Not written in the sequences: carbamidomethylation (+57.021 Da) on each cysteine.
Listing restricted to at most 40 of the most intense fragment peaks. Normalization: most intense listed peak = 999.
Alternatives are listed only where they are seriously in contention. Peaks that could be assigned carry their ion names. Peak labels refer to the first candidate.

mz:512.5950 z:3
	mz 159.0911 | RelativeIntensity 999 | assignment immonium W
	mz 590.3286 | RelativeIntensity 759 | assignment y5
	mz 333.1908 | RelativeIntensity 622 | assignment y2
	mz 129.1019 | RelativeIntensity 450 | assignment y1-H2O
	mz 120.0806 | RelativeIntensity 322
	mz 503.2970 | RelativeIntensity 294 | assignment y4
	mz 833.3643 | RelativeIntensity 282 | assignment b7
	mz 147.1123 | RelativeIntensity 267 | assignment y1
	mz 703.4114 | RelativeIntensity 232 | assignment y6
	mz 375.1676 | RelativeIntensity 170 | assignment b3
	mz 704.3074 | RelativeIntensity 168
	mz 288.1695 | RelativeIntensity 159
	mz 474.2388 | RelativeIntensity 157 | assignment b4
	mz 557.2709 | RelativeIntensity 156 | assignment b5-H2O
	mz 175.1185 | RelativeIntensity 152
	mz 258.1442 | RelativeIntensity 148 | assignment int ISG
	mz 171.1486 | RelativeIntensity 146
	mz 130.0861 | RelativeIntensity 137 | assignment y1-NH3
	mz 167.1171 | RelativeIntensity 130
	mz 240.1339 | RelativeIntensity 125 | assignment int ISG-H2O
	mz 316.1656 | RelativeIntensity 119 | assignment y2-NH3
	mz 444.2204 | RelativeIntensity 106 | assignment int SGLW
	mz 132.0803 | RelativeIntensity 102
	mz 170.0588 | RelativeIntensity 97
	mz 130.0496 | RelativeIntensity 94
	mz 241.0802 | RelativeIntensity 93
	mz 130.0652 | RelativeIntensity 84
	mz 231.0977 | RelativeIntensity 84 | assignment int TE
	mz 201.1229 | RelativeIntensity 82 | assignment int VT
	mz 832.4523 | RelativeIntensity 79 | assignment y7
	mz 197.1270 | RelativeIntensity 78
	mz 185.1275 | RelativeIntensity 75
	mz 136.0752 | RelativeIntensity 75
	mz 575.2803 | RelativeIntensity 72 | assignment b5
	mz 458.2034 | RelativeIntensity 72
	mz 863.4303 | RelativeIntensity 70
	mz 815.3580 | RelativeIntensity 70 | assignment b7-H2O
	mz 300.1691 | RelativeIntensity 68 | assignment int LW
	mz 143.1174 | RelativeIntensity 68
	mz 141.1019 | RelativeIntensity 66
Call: KMDVTEEISGLWK
Probability: 0.99
Elemental formula: C68H110N16O22S | Calculated monoisotopic mass: 1534.7701 Da | Explained intensity: 73% | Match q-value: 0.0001 | Stretches of unproven order: K1-D3, G10-L11

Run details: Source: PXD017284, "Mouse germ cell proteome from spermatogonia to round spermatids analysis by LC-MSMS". Material from Mus musculus was analysed. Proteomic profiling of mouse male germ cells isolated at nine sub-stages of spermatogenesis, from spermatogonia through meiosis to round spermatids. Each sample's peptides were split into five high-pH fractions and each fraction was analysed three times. The sample: material: male germ cells; fraction: fraction 3. Proteolysis: trypsin. MS2 spectra: HCD, acquired on Q Exactive HF.